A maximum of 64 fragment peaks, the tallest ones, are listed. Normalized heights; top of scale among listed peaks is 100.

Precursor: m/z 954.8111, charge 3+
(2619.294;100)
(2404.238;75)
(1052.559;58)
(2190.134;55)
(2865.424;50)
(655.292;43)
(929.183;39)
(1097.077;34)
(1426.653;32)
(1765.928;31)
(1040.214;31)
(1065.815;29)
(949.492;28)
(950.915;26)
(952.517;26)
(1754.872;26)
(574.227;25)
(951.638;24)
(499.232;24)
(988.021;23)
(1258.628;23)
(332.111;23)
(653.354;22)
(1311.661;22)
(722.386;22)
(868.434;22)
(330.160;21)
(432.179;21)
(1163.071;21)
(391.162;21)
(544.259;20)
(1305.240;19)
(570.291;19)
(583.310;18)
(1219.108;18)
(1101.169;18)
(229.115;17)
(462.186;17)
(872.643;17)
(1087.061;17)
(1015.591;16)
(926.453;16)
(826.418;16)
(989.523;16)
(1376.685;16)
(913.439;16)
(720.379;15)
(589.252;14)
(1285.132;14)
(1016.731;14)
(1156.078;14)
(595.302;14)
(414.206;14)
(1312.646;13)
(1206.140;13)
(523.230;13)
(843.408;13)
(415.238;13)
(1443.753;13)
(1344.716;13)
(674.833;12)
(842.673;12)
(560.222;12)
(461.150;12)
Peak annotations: {"330.160": "b3", "332.111": "internal SED", "461.150": "internal ESED", "574.227": "b5", "653.354": "y5", "655.292": "b6-H2O", "722.386": "y12²⁺", "952.517": "y16²⁺", "988.021": "y17²⁺", "1015.591": "y8", "1087.061": "y19-NH3²⁺", "1219.108": "b22²⁺", "1258.628": "b23-H2O²⁺", "1344.716": "y11", "1443.753": "y12", "2190.134": "y19", "2404.238": "y21"}
Peptide call: LESEDVSQAFLEAVAEEKPHVKPYF, probability 70%
Observed mass: 2861.411 Da

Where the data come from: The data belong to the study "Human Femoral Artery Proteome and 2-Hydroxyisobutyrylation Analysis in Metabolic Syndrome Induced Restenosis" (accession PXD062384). The sample is from Homo sapiens. Enzymatic digestion was performed using trypsin. For these measurements the instrument was timsTOF Pro. Note that fragments of known charge are reported as if singly charged.